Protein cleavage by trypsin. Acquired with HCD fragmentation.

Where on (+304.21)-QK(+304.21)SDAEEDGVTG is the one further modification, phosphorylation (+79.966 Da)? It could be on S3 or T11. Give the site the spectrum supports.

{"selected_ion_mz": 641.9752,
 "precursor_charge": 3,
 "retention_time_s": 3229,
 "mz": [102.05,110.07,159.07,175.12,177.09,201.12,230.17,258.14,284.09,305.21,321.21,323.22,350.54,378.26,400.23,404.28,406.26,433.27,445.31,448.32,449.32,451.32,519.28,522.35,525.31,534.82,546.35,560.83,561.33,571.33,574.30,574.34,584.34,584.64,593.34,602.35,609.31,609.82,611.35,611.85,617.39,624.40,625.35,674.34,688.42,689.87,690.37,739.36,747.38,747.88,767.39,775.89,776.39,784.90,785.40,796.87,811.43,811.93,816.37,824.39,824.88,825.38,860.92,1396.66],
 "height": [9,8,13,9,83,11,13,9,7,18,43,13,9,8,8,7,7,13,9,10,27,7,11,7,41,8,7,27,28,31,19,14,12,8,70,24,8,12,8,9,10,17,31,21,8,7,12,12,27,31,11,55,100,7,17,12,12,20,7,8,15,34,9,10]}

Localized to S3: (+304.21)-QK(+304.21)S(+79.97)DAEEDGVTG. Compatible with y2 at 177.09, b4²⁺ at 574.30 and b6²⁺ at 674.34: S3. Not compatible: T11.

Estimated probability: 99%
Ions assigned: 177.09 y2, 433.27 b1, 574.30 b4²⁺, 609.82 b5²⁺, 674.34 b6²⁺, 824.88 b9²⁺, 159.07 y2-H2O, 258.14 y3-H2O, 525.31 b4-H3PO4²⁺, 560.83 b5-H3PO4²⁺, 625.35 b6-H3PO4²⁺, 689.87 b7-H3PO4²⁺, 747.38 b8-H3PO4²⁺, 775.89 b9-H3PO4²⁺, 816.37 b9-NH3²⁺, 609.31 parent-H3PO4³⁺, 102.05 imm(E), 305.21 whole tag, 561.33 b5-H3PO4²⁺+i, 747.88 b8-H3PO4²⁺+i, 776.39 b9-H3PO4²⁺+i